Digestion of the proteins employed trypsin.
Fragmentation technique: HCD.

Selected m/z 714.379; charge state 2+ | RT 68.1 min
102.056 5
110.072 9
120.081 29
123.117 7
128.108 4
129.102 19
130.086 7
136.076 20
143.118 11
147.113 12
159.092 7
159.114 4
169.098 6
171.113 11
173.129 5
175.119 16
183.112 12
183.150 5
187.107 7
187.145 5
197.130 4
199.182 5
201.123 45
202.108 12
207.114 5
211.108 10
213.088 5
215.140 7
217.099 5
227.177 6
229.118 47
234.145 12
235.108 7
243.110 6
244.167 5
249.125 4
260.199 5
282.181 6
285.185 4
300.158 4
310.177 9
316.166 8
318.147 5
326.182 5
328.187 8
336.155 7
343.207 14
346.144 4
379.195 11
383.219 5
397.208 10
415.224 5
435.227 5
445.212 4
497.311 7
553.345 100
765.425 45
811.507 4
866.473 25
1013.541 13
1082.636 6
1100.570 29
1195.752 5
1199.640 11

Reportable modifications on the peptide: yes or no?
No modification to report.

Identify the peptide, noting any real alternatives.
EVVSFTPDPLPAR [99%]

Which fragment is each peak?
175.119 y1 +R
343.207 y3 +PA
553.345 y5 +PL
765.425 y7 +PD
383.219 y7++
866.473 y8 +T
1013.541 y9 +F
1100.570 y10 +S
1199.640 y11 +V
229.118 b2 +EV
328.187 b3 +V
326.182 y3-NH3
211.108 b2-H2O
310.177 b3-H2O
397.208 b4-H2O
102.056 a1
201.123 a2
159.114 internal VS-CO
169.098 internal PA
187.107 internal VS
207.114 internal SF-CO
213.088 internal PD
217.099 internal SF-H2O
235.108 internal SF
249.125 internal FT
282.181 internal LPA
318.147 internal SFT-H2O
336.155 internal SFT
435.227 internal VSFT
120.081 imm. F

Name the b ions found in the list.
b2 and b3.